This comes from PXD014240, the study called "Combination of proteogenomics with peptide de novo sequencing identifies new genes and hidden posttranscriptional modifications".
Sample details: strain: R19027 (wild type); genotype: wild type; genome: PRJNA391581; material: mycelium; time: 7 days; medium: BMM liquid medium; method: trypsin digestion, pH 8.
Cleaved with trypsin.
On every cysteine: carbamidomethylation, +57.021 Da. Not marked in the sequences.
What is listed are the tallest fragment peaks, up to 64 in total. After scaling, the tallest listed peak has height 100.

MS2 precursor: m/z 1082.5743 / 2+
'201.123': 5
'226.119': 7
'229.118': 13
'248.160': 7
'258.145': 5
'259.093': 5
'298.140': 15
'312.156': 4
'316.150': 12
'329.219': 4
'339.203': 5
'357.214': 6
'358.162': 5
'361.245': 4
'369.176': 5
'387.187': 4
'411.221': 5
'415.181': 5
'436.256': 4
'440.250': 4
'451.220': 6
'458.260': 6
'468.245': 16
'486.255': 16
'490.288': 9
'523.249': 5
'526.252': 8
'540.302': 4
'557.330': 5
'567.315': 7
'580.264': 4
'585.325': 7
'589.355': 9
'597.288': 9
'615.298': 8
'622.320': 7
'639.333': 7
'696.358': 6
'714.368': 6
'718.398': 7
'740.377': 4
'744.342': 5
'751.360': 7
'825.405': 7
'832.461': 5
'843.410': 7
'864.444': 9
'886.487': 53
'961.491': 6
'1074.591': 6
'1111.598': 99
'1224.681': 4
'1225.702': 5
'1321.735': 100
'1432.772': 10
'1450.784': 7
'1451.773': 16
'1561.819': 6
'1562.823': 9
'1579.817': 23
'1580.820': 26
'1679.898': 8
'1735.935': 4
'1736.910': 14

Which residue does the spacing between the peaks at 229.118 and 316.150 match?
Here the gap is 87.032, a match for serine (S) with its residue mass of 87.032.

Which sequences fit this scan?
VESLGVEEPLPQPAEVEITK (confidence 99%)

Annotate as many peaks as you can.
y2 248.160
y3 361.245
y4 490.288
y5 589.355
y6 718.398
y8 886.487
y10 1111.598
y11 1224.681
y12 1321.735
y13 1450.784
y14 1579.817
b2 229.118
b3 316.150
b5 486.255
b6 585.325
b7 714.368
b8 843.410
y13-18 1432.772
y14-18 1561.819
b3-18 298.140
b4-18 411.221
b5-18 468.245
b6-18 567.315
b7-18 696.358
b8-18 825.405
a2 201.123
a5 458.260
a6 557.330
int PQ 226.119
int SLG 258.145
int EE 259.093
int LPQ 339.203
int SLGV 357.214
int VEE 358.162
int ESLG 387.187
int GVEE 415.181
int PLPQ 436.256
int PQPAE 523.249
int PAEVE 526.252
int PQPAEV 622.320
int PAEVEI 639.333
y14-18 isotope 1562.823
y14 isotope 1580.820

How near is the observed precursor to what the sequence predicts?
Theoretical m/z = 1082.5728, thus error = +1.4 ppm.

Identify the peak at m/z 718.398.
Peak m/z 718.398 -> y6: the last 6 residues (EVEITK), charge 1+.

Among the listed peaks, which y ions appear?
y2, y3, y4, y5, y6, y8, y10, y11, y12, y13 and y14.